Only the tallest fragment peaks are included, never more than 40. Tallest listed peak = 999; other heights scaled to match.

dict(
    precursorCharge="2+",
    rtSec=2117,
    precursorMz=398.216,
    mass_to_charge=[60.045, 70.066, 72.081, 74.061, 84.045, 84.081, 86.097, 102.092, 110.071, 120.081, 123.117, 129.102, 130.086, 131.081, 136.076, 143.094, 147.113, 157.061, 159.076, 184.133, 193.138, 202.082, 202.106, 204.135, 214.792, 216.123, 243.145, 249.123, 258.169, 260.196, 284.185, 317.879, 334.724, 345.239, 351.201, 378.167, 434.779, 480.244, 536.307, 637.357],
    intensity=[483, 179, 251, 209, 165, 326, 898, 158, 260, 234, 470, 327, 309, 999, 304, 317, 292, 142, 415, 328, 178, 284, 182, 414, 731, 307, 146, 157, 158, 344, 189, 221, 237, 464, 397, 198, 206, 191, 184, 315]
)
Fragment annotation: y1 (147.113), y2 (260.196), y4 (536.307), y5 (637.357), b2 (159.076), y1-H2O (129.102), y1-NH3 (130.086), a1 (60.045), a2 (131.081), int(TFE) (378.167), T immonium (74.061), E-H2O immonium (84.045), K-NH3 immonium (84.081), L/I immonium (86.097), F immonium (120.081)
Assignment: SATFELK
Certainty: 0.85
Other possibilities: none
Modified residues: none; Elemental formula: C36H58N8O12; Theoretical neutral mass: 794.4174 Da; Explained intensity: 45%; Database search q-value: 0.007; Source protein: Alanine/arginine aminopeptidase (AAP1, P37898); Taxon: Saccharomyces cerevisiae; Precursor neutral mass: 794.417 Da; Residues whose order the peaks leave open: S1-A2, F4-E5

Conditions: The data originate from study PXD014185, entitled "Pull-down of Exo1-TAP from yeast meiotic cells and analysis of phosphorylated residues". Origin (species): Saccharomyces cerevisiae. Sample conditions: strain: VBD2070; material: meiotic cells; genotype: ndt80 deletion, Exo1-TAP, inducible CDC5; treatment: CDC5 induction; time: 8 h 15 min in meiosis (1 h 15 min after CDC5 induction); medium: sporulation medium; extract: Exo1-TAP pull-down, excised gel band. For digestion, trypsin was used. The mass spectrometer used was Q Exactive HF-X, with HCD as the fragmentation method.